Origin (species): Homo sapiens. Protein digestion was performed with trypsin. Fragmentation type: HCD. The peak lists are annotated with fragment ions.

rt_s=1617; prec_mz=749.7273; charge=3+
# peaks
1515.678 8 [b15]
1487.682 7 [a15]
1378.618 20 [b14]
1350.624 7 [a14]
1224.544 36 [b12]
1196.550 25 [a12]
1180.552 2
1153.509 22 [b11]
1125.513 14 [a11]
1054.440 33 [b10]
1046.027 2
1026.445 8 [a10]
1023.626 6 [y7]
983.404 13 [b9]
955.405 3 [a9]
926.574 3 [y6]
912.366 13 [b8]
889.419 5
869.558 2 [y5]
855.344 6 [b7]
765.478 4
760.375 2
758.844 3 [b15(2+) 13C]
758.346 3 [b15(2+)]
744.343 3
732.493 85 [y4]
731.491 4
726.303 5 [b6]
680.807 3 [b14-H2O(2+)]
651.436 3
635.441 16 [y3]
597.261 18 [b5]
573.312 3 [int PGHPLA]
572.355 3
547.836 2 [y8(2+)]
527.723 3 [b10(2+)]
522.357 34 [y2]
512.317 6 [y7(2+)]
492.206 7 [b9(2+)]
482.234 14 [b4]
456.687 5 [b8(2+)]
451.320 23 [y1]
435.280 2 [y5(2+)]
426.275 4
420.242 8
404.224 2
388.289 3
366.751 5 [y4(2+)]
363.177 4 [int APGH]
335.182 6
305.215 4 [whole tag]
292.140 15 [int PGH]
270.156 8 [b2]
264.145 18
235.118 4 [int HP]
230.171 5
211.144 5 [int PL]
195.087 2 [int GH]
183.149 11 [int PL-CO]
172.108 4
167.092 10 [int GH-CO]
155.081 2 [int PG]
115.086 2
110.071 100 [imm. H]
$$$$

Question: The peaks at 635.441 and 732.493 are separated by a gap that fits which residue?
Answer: It works out to 97.052, which fits proline (P) (residue mass 97.053).

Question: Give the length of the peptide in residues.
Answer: 19 amino acid residues.

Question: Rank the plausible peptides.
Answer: (ac)-ARPDDEEGAAVAPGHPLAK(tmtpro) (firm, 99%)

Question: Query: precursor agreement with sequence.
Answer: The calculated value is m/z 749.7278, and the resulting error is -0.7 ppm.

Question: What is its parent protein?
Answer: Choline/ethanolamine transporter FLVCR1 (FLVCR1, Q9Y5Y0), residues 2 to 20.